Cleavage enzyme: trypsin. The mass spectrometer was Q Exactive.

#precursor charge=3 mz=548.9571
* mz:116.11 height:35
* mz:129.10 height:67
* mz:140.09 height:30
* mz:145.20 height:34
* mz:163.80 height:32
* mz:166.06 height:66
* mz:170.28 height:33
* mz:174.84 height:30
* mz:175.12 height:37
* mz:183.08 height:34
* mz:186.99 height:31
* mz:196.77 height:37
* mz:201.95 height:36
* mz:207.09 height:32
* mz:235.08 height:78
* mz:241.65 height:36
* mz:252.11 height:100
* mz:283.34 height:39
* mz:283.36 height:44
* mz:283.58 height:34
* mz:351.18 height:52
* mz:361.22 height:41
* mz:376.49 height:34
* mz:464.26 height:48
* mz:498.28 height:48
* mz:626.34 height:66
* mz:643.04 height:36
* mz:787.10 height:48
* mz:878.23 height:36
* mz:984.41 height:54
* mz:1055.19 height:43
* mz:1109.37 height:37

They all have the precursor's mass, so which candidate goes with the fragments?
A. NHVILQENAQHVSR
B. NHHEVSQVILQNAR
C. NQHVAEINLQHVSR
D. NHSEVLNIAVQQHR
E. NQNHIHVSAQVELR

A, which is NHVILQENAQHVSR.

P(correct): 99%
Peak identities:
b2 252.11
b2-NH3 235.08
y5 626.34
b3 351.18
y4 498.28
b4 464.26
y3 361.22
y1 175.12